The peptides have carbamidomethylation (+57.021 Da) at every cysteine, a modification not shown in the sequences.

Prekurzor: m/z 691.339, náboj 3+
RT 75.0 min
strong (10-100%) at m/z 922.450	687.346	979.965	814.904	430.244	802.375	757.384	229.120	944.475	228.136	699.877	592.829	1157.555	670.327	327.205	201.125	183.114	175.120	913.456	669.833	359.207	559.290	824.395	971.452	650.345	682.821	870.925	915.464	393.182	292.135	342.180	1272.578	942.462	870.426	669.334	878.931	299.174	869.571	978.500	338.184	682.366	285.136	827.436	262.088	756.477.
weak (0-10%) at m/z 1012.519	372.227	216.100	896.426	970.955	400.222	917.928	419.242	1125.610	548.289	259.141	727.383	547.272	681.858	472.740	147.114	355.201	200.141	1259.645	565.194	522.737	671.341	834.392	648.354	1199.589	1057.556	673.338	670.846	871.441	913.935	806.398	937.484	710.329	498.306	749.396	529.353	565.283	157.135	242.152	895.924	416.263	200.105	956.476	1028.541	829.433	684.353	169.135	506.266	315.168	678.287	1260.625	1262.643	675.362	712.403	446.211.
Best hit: IDSQDDVDRIIDQEAPSR
Assignment confidence: 99%
Elemental formula: C84H138N26O35; Theoretical neutral mass: 2070.9818 Da; Intensity explained: 58%; Protein: Putative conserved secreted protein (A0A4D5RMX9); Species: Ixodes scapularis; Residues whose order the peaks leave open: P16-S17
Peak annotations: 175.120 (y1); 359.207 (y3); 430.244 (y4); 559.290 (y5); 687.346 (y6); 802.375 (y7); 915.464 (y8); 1028.541 (y9); 592.829 (y10++); 650.345 (y11++); 699.877 (y12++); 757.384 (y13++); 814.904 (y14++); 878.931 (y15++); 922.450 (y16++); 979.965 (y17++); 229.120 (b2); 522.737 (b9++); 1157.555 (b10); 342.180 (y3-NH3); 669.334 (y6-H2O); 670.327 (y6-NH3); 393.182 (y7-NH3++); 506.266 (y9-NH3++); 806.398 (y14-NH3++); 870.426 (y15-NH3++); 913.456 (y16-H2O++); 913.935 (y16-NH3++); 970.955 (y17-H2O++); 971.452 (y17-NH3++); 201.125 (a2); 216.100 (internal SQ); 498.306 (internal DRII); 870.925 (y15-NH3++ isotope)

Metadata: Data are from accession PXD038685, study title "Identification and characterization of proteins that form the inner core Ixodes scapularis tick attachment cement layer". Species in the dataset: Ixodes scapularis and Oryctolagus cuniculus. Laser-captured cement from skin cryosections extracted in urea buffer, reduced (TCEP), alkylated (iodoacetamide), trypsin-digested in solution; nanoflow reversed-phase C18 LC-MS/MS on Easy NanoLC II with Q Exactive, searched against tick and rabbit proteins. Conditions of this sample: extract: urea protein extract, trypsin digest. Digestion of the proteins employed trypsin. Instrument: Q Exactive HF.